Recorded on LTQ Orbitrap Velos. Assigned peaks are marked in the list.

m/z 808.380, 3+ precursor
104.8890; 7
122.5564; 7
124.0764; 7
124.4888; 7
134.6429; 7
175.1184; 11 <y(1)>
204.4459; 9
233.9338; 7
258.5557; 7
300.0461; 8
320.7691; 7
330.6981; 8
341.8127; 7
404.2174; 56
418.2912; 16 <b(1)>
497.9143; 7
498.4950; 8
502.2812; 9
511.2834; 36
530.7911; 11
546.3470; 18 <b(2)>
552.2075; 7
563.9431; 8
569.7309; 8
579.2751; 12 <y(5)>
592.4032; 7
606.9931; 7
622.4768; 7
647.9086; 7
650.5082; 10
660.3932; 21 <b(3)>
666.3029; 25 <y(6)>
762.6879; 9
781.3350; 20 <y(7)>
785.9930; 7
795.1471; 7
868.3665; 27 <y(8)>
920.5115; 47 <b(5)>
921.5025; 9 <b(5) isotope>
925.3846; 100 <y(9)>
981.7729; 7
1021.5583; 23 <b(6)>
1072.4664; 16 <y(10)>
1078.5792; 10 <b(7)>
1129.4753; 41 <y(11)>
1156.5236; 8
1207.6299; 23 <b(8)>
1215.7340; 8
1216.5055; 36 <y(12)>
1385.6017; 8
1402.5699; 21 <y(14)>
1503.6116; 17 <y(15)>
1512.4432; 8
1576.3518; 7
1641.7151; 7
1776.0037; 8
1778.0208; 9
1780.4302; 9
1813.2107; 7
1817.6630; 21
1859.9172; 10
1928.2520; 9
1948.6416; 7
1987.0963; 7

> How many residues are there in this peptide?
A total of 20 residues.

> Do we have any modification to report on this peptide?
Yes, record an iTRAQ 8-plex tag on the N-terminus and oxidation on M4.

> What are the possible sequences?
#1 (+304.21)-LQNM(+15.99)ITGESGFGSDSSSTER | very high, 99%

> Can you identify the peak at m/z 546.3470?
Assignment for m/z 546.3470: b(2), i.e. the first 2 residues (LQ), charge 1+.

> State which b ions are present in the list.
b1, b2, b3, b5, b6, b7 and b8.

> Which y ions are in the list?
y1, y5, y6, y7, y8, y9, y10, y11, y12, y14 and y15.